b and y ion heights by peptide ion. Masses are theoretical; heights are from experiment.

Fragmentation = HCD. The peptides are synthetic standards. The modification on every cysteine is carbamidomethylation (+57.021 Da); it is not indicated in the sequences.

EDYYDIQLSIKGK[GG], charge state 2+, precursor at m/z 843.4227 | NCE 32
245.077 59 b2
261.156 17 y1
318.177 41 y2
408.140 44 b3
446.272 100 y3
559.356 30 y4
571.203 6 b4
646.388 80 y5
686.230 27 b5
721.388 1 y11++
759.472 61 y6
799.314 9 b6
887.531 45 y7
927.373 5 b7
1000.615 30 y8
1040.457 3 b8
1115.642 42 y9
1278.705 16 y10
1441.769 2 y11

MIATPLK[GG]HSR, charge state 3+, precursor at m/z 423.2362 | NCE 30
175.119 6 y1
245.132 7 b2
262.151 6 y2
321.178 2 y4++
377.720 5 y5++
399.210 13 y3
426.246 100 y6++
476.770 17 y7++
503.779 5 b8++
512.288 8 y8++
568.830 6 y9++
641.348 16 y4
754.432 9 y5
851.485 34 y6
952.532 3 y7
1023.569 1 y8

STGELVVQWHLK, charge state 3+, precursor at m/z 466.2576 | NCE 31
147.113 17 y1
189.087 44 b2
246.108 1 b3
260.197 17 y2
292.171 2 y4++
356.200 5 y5++
375.151 9 b4
397.256 39 y3
405.735 14 y6++
455.269 12 y7++
488.235 8 b5
511.811 13 y8++
576.332 3 y9++
583.335 51 y4
587.304 5 b6
604.843 11 y10++
711.394 55 y5
810.462 100 y6
909.531 36 y7
1022.615 13 y8

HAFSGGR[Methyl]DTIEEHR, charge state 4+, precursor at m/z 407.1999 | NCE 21
156.593 7 y2++
175.119 6 y1
209.103 14 b2
221.114 12 y3++
285.635 8 y4++
312.178 21 y2
315.151 5 b9+++
342.177 2 y5++
356.172 4 b3
392.701 3 y6++
395.860 2 b11+++
421.699 8 b8++
424.209 4 y11+++
441.220 31 y3
443.204 1 b4
450.215 4 y7++
472.223 100 b9++
473.232 19 y12+++
484.560 4 b13+++
496.911 6 y13+++
528.765 56 b10++
570.263 42 y4
592.294 11 y10++
593.286 43 b11++
635.810 29 y11++
657.807 9 b12++
709.345 3 y12++

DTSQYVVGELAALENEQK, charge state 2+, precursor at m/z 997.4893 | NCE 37
147.113 10 y1
217.082 100 b2
275.171 33 y2
304.114 9 b3
404.214 15 y3
432.173 48 b4
518.257 81 y4
595.236 67 b5
647.299 61 y5
694.304 14 b6
760.384 47 y6
793.373 3 b7
831.421 40 y7
850.394 2 b8
902.458 32 y8
1015.542 16 y9
1144.584 4 y10
1201.606 39 y11
1300.674 21 y12
1399.743 9 y13
1562.806 2 y14

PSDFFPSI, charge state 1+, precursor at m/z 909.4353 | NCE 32
185.092 17 b2
219.134 7 y2
300.119 100 b3
316.187 52 y3
447.187 98 b4
463.255 18 y4
594.256 35 b5
691.309 4 b6

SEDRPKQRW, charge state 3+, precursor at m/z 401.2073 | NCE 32
217.082 8 b2
332.109 1 b3
357.706 5 y5++
361.198 3 y2
435.756 37 y6++
488.210 3 b4
489.257 11 y3
493.270 100 y7++
499.262 2 b8++
557.791 74 y8++
617.352 4 y4
714.405 18 y5

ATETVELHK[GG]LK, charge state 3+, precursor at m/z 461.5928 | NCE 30
147.113 20 y1
173.092 45 b2
260.197 16 y2
320.200 10 y4++
376.742 23 y5++
441.264 21 y6++
490.798 52 y7++
502.251 4 b5
502.335 43 y3
541.322 100 y8++
605.843 65 y9++
639.394 77 y4
656.367 30 y10++
752.478 45 y5
881.520 71 y6
980.589 22 y7
1081.636 11 y8

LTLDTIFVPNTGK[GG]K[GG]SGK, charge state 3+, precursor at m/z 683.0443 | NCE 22
215.139 57 b2
291.166 4 y3
443.250 19 b4
544.298 13 b5
572.807 70 y9++
622.341 23 y10++
657.382 15 b6
695.875 79 y11++
752.418 33 y12++
802.941 36 y13++
804.450 9 b7
832.464 4 y6
860.455 56 y14++
903.519 4 b8
916.997 100 y15++
967.521 21 y16++
1144.607 39 y9
1243.675 4 y10

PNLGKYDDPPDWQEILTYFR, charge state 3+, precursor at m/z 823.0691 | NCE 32
175.119 19 y1
212.103 52 b2
322.187 11 y2
325.187 21 b3
382.208 6 b4
394.701 5 b7++
452.214 6 b8++
485.251 22 y3
500.740 8 b9++
510.303 10 b5
549.267 4 b10++
586.298 60 y4
606.780 18 b11++
673.367 7 b6
699.382 81 y5
699.820 7 b12++
734.367 6 y11++
763.849 12 b13++
782.893 64 y12++
788.394 18 b7
812.466 69 y6
828.370 10 b14++
903.421 68 b8
941.509 100 y7
1000.473 12 b9
1069.568 43 y8
1212.553 17 b11
1255.647 20 y9
1370.674 11 y10
1398.632 10 b12
1467.727 17 y11
1564.779 11 y12

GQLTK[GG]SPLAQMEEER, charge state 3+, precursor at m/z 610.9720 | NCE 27
175.119 11 y1
186.087 100 b2
299.171 19 b3
304.162 14 y2
347.147 4 y5++
400.219 6 b4
411.177 5 y6++
433.204 21 y3
446.695 6 y7++
505.785 3 b9++
551.763 17 y9++
562.247 50 y4
595.280 12 y10++
642.357 6 b5
693.287 94 y5
716.348 29 y11++
729.389 11 b6
766.872 52 y12++
821.346 64 y6
823.414 42 y13++
892.383 77 y7
939.526 6 b8
1005.467 11 y8
1010.563 9 b9
1102.520 69 y9
1189.552 49 y10

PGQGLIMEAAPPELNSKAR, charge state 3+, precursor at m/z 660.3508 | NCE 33
155.081 3 b2
175.119 4 y1
246.156 1 y2
283.140 8 b3
340.162 3 b4
453.246 12 b5
457.756 18 y8++
461.283 2 y4
506.283 100 y9++
541.801 2 y10++
566.330 17 b6
575.326 6 y5
688.410 8 y6
697.370 8 b7
707.361 2 y13++
817.453 7 y7
826.413 16 b8
867.448 1 b17++
897.450 13 b9
914.505 46 y8
941.496 1 y18++
968.487 11 b10
1011.558 50 y9
1082.595 5 y10
1153.632 2 y11
1282.675 1 y12

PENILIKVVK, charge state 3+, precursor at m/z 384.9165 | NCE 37
147.113 33 y1
227.103 35 b2
246.181 33 y2
341.146 100 b3
345.250 19 y3
454.230 31 b4
473.345 12 y4
567.314 7 b5
586.429 7 y5
680.398 1 b6
699.513 3 y6

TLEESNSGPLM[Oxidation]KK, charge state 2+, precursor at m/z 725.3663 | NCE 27
215.139 62 b2
275.208 12 y2
344.182 25 b3
422.243 12 y3
473.224 12 b4
553.779 25 y10++
618.300 100 y11++
632.380 12 y5
674.842 25 y12++
689.401 38 y6
776.433 25 y7
890.476 25 y8
977.508 50 y9
1106.551 38 y10
1235.594 50 y11